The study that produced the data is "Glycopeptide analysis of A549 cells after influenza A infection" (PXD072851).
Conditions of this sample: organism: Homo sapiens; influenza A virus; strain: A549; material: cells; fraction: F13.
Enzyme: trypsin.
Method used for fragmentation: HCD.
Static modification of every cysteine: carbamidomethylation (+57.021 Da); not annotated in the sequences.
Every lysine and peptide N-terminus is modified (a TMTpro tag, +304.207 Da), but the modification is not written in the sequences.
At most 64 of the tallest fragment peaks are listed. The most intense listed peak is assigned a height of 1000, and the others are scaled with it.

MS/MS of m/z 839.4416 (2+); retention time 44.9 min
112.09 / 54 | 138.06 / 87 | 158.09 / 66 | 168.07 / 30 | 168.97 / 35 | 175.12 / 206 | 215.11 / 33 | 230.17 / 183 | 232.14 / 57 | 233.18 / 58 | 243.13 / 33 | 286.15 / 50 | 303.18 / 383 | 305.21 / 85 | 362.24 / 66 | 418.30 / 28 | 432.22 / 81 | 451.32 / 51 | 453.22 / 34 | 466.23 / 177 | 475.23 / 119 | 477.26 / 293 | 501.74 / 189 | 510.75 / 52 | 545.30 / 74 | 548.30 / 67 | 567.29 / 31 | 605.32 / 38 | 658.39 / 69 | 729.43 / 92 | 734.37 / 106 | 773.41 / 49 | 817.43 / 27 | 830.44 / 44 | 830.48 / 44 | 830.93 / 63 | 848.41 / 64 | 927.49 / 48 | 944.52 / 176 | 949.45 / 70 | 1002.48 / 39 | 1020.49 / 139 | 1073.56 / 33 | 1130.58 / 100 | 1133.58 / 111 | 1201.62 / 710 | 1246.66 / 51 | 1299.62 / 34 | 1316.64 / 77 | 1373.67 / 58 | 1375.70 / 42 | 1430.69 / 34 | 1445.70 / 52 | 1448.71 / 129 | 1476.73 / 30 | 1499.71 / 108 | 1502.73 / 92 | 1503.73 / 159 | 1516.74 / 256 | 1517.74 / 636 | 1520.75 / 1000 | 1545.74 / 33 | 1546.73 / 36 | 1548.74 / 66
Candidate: GDAGENTALLEAGR
Match confidence: 0.99
Formula: C63[13C]7H117N19[15N]2O26
Calculated monoisotopic mass: 1676.8654 Da
Cleavages seen: 13 of 13
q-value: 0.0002
Source protein: E3 ubiquitin-protein ligase RNF149 (RNF149, Q8NC42)
Position in protein: 377-390
Annotated peaks: 112.09 is imm(R-NH3), 158.09 is y1-NH3, 175.12 is y1, 215.11 is y2-NH3, 232.14 is y2, 243.13 is internal LE, 286.15 is y3-NH3, 303.18 is y3, 305.21 is whole tag, 362.24 is b1, 432.22 is y4, 477.26 is b2, 545.30 is y5, 548.30 is b3, 605.32 is b4, 658.39 is y6, 729.43 is y7, 734.37 is b5, 830.44 is parent-H2O^2+, 830.48 is y8, 830.93 is parent-NH3^2+, 848.41 is b6, 927.49 is y9-NH3, 944.52 is y9, 949.45 is b7, 1002.48 is b8-H2O, 1020.49 is b8, 1073.56 is y10, 1130.58 is y11, 1133.58 is b9, 1201.62 is y12, 1246.66 is b10, 1299.62 is y13-NH3, 1316.64 is y13, 1375.70 is b11